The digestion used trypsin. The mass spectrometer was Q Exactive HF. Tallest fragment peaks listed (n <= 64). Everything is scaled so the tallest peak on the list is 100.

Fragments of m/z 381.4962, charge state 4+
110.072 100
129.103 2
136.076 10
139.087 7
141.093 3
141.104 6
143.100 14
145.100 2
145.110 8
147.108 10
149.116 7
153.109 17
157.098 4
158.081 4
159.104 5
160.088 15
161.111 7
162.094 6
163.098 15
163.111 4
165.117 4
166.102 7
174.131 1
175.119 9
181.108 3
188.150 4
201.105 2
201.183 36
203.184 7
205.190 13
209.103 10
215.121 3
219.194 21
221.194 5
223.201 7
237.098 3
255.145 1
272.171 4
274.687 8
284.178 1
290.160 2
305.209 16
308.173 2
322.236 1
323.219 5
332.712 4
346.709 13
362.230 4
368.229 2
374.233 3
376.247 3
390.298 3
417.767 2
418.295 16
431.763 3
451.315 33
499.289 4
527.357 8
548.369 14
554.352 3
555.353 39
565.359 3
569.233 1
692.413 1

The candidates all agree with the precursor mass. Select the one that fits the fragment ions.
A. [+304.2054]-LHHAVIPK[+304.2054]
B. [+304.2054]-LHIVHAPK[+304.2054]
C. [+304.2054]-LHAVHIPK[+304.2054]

[+304.2054]-LHHAVIPK[+304.2054], option A.

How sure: almost certain
What each peak is: 110.072 immonium H; 181.108 internal HA-28; 209.103 internal HA; 274.687 y_2^2; 305.209 tag ion; 308.173 internal HAV; 346.709 b_3^2; 390.298 a_1; 418.295 b_1; 431.763 b_5^2; 451.315 y_1; 527.357 a_2; 548.369 y_2; 555.353 b_2; 692.413 b_3